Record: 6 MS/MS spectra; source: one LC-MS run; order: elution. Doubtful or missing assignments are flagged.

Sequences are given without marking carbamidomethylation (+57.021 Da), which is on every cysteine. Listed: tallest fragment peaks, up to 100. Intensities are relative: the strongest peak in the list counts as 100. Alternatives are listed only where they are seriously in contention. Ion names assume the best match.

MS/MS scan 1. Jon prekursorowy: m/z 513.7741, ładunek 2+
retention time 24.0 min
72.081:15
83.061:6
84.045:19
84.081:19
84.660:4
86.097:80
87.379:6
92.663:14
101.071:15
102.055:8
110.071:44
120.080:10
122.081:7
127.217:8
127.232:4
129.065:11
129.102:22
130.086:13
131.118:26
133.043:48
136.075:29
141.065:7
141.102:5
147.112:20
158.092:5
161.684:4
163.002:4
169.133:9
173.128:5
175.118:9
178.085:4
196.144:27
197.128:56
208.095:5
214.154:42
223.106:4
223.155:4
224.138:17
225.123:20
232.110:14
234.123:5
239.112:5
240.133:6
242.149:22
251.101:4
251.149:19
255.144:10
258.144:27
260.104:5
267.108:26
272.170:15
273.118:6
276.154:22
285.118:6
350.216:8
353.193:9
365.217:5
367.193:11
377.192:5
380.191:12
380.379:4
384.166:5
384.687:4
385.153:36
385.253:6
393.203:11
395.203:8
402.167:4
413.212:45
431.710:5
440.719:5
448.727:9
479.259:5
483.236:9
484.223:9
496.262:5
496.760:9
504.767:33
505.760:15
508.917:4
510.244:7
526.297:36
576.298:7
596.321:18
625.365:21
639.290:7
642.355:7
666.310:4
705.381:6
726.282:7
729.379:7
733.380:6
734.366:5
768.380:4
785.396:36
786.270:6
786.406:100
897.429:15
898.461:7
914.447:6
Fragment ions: 72.081 imm V, 84.045 imm E-H2O, 84.081 imm K-NH3, 86.097 imm L/I, 101.071 a1, 102.055 imm E, 110.071 imm H, 129.102 y1-H2O, 130.086 y1-NH3, 133.043 imm C(cam), 147.112 y1, 214.154 a2, 223.155 int LH-CO, 224.138 b2-H2O, 225.123 b2-NH3, 232.110 int CV-CO, 239.112 int HE-CO, 242.149 b2, 251.149 int LH, 258.144 y2-H2O, 260.104 int CV, 267.108 int HE, 276.154 y2, 350.216 int VLH, 367.193 b6-H2O^2, 380.191 int LHE, 384.166 b3-H2O, 384.687 y6-NH3^2, 385.153 b3-NH3, 393.203 y6^2, 395.203 y3-H2O, 413.212 y3, 431.710 b7-H2O^2, 440.719 b7^2, 479.259 int VLHE, 483.236 b4-H2O, 484.223 b4-NH3, 504.767 prec-H2O^2, 510.244 int CVLH, 526.297 y4, 596.321 b5-H2O, 625.365 y5, 733.380 b6-H2O, 734.366 b6-NH3, 785.396 y6
Best candidate: QLCVLHEK
Match probability: 99%
Runners-up: none
Precursor mass error: +0.8 ppm | Matched intensity: 60% | Backbone bonds with an ion: 6 of 7 | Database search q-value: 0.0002 | Protein: Albumin (ALB, P02768) | Protein positions: 483-490

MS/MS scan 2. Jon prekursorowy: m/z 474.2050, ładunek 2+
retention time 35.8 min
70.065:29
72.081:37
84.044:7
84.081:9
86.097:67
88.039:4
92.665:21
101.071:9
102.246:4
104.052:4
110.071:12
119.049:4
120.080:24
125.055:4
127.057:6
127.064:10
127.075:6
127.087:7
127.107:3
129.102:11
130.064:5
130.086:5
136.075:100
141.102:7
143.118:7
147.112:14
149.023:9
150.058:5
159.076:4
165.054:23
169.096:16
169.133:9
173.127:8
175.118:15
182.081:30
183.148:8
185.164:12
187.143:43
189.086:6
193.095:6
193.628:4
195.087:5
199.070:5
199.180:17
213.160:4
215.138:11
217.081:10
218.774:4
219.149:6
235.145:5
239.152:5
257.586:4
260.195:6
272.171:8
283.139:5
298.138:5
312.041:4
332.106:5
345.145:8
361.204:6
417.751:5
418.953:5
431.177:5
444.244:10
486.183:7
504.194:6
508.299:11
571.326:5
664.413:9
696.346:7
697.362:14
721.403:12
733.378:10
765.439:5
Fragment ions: 72.081 imm V, 84.044 imm E-H2O, 88.039 imm D, 136.075 imm Y, 182.081 y1, 189.086 a2, 199.070 b2-H2O, 217.081 b2, 332.106 b3, 345.145 y2, 486.183 b5-H2O, 504.194 b5
Best candidate: SEDTAVYY
Match probability: 75%
Runners-up: none

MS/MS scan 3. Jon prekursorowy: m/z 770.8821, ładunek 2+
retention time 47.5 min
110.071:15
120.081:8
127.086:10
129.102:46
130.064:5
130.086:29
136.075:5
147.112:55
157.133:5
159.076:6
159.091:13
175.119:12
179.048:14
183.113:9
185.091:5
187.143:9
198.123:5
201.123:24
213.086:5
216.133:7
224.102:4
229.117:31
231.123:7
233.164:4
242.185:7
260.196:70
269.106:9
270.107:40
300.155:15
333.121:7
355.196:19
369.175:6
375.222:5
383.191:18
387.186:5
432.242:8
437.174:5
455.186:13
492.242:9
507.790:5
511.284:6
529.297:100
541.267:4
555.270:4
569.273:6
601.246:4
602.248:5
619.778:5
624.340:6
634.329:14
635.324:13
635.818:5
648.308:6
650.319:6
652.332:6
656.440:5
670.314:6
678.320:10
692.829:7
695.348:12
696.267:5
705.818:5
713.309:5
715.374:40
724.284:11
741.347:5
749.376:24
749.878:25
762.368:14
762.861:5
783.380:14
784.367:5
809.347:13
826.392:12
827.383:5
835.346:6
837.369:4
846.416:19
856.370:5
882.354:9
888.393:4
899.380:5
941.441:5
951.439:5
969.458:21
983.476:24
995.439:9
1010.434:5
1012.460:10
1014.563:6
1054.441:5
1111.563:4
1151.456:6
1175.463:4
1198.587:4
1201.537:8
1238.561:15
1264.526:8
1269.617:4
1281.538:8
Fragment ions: 110.071 imm H, 129.102 y1-H2O, 130.086 y1-NH3, 147.112 y1, 159.076 int AS, 159.091 imm W, 201.123 a2, 229.117 b2, 242.185 y2-H2O, 260.196 y2, 269.106 int HM, 270.107 int PGD, 300.155 b3, 369.175 b4-H2O, 375.222 y3, 383.191 int PGDI, 387.186 b4, 432.242 y4, 455.186 int HMW, 492.242 y8^2, 511.284 y5-H2O, 529.297 y5, 541.267 b5-NH3, 569.273 y9-NH3^2, 648.308 y11-NH3^2, 678.320 b6-NH3, 695.348 b6, 705.818 y12-NH3^2, 715.374 y6, 762.368 prec-NH3^2, 826.392 b7, 846.416 y7, 983.476 y8, 995.439 b8-NH3, 1012.460 b8, 1264.526 b11-NH3
Best candidate: LDASK(carb)HMWPGDIK
Match probability: 90%
Runners-up: none
Precursor mass error: -0.5 ppm | Matched intensity: 59% | Backbone bonds with an ion: 11 of 12

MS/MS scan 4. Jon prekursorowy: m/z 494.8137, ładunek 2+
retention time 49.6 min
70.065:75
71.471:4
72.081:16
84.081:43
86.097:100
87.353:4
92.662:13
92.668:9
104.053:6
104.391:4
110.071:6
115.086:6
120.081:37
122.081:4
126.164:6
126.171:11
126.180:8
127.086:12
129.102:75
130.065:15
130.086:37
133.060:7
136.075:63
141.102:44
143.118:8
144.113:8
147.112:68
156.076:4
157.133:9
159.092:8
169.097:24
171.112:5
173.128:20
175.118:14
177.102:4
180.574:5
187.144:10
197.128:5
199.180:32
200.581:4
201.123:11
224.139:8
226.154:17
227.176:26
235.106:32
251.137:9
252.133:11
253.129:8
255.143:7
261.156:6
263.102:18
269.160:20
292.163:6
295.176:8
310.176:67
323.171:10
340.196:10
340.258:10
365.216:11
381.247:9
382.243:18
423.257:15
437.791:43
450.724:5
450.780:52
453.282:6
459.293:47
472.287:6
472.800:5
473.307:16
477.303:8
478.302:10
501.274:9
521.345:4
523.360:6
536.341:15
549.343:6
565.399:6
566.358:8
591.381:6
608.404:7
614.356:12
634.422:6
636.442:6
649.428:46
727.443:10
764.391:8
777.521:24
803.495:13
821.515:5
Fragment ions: 70.065 imm P, 84.081 imm K-NH3, 86.097 imm L/I, 129.102 y1-H2O, 130.086 y1-NH3, 136.075 imm Y, 147.112 y1, 292.163 y2-H2O, 310.176 y2, 323.171 b3-NH3, 340.196 b3, 340.258 int LLI, 423.257 y3, 437.791 y7^2, 453.282 b4, 536.341 y4, 549.343 b5-NH3, 566.358 b5, 649.428 y5, 777.521 y6
Best candidate: (carb)-APKLLIYK
Match probability: 50%
Runners-up: APK(carb)LLIYK, probability 40%
These differ only in where the modification sits.
Protein: Immunoglobulin kappa variable 1-5 (IGKV1-5, P01602) | Protein positions: 65-72

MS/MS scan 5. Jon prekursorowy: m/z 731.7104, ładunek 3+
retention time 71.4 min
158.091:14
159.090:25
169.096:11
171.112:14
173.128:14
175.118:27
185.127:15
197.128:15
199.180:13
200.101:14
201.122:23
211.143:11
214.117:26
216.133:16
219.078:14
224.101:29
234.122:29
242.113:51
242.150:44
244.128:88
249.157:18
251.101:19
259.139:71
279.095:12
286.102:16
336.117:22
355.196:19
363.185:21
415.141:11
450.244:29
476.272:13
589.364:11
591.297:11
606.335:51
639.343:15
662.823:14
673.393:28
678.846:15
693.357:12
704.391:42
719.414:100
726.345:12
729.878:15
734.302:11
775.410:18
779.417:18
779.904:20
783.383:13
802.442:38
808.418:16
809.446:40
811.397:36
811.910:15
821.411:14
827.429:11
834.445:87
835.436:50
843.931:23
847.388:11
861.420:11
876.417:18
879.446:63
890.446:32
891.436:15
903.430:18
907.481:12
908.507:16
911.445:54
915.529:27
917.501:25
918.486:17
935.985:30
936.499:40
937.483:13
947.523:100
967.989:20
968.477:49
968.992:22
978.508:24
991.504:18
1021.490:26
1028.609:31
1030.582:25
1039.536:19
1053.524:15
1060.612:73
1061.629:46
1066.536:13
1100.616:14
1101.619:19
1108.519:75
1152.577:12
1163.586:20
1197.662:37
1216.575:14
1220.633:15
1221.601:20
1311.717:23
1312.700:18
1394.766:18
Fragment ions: 158.091 y1-NH3, 175.118 y1, 242.113 b2-NH3, 259.139 b2, 355.196 b3-NH3, 450.244 y4, 606.335 y6, 719.414 y7, 729.878 y13^2, 811.397 y14^2, 834.445 y8, 879.446 y16-CH4SO^2, 911.445 y16^2, 935.985 y17-CH4SO^2, 947.523 y9, 967.989 y17^2, 1053.524 y18^2, 1060.612 y10, 1197.662 y11, 1311.717 y12
Best candidate: SK(carb)IAEYM(ox)NHLIDIGVAGFR
Match probability: 90%
Runners-up: none
Precursor mass error: +2.1 ppm | Matched intensity: 35% | Backbone bonds with an ion: 14 of 18 | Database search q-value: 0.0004

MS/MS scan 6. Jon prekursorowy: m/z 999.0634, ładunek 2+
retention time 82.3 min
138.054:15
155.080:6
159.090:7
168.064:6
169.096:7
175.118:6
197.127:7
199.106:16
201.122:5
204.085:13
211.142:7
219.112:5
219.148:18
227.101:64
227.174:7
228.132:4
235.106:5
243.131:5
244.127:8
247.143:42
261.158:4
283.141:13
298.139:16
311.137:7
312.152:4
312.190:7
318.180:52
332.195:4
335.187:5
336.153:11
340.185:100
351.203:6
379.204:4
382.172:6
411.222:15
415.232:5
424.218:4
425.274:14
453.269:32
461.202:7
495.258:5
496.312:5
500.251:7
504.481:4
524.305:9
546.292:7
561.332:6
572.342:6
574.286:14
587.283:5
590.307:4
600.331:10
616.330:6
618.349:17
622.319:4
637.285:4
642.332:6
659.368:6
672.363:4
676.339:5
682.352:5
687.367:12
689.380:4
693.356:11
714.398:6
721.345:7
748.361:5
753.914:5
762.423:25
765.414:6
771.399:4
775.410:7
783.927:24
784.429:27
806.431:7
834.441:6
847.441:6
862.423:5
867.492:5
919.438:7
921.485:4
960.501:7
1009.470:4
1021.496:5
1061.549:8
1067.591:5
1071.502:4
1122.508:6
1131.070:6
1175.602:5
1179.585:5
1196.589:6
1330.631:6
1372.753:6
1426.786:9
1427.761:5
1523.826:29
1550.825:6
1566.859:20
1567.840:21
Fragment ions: 219.148 a2, 247.143 b2, 318.180 b3, 590.307 y5-NH3, 775.410 y14-NH3^2, 783.927 y14^2, 784.429 y14^2 13C, 867.492 y7, 1372.753 y12, 1566.859 y14
Best candidate: VFAIPPSFASIFLTKSTK(carb)
Match probability: 20%
Runners-up: VFAIPPSFASIFLTK(carb)STK, probability 20%
These differ only in where the modification sits.

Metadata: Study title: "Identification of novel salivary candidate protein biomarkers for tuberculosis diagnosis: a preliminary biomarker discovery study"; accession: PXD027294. Species sampled: Homo sapiens. The sample: material: saliva. Cleavage enzyme: trypsin. Which instrument and fragmentation? Q Exactive and HCD.